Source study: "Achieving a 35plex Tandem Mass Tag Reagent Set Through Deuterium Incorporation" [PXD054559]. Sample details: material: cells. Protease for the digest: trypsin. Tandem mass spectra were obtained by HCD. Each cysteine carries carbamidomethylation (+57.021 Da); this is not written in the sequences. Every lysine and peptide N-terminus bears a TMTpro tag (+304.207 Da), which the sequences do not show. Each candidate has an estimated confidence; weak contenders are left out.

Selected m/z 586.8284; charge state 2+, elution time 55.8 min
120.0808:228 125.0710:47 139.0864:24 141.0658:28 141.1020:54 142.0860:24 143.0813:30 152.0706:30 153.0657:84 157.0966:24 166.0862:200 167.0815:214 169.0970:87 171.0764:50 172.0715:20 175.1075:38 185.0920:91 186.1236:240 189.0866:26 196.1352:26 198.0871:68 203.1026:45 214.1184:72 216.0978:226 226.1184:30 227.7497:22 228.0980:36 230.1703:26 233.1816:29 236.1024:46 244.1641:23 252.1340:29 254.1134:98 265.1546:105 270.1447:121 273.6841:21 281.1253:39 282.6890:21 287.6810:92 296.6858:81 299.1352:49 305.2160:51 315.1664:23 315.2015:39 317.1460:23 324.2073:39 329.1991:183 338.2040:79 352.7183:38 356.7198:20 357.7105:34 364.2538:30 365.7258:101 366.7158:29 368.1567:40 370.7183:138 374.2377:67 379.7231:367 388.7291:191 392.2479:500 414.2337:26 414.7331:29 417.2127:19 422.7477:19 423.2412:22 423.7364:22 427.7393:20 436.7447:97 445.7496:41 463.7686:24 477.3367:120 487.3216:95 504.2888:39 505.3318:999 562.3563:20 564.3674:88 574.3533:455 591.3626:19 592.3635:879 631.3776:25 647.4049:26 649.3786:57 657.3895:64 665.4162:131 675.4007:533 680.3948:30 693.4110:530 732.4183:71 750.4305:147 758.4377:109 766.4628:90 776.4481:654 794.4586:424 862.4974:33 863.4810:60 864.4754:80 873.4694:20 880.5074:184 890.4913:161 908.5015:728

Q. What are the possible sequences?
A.
#1 SLSTTNVF: 99%

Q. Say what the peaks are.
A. imm(F) 120.0808; y1 166.0862; internal ST-H2O 171.0764; internal TT-CO 175.1075; internal TT-H2O 185.0920; internal NV-CO 186.1236; internal ST 189.0866; internal TN-H2O 198.0871; internal TT 203.1026; internal NV 214.1184; internal TN 216.0978; y2 265.1546; internal TTN-H2O 299.1352; whole tag 305.2160; internal TNV 315.1664; internal TTN 317.1460; a1 364.2538; b1 392.2479; a2 477.3367; b2-H2O 487.3216; b2 505.3318; a3 564.3674; b3-H2O 574.3533; b3 592.3635; a4 665.4162; b4-H2O 675.4007; b4 693.4110; a5 766.4628; b5-H2O 776.4481; b5 794.4586; a6 880.5074; b6-H2O 890.4913; b6 908.5015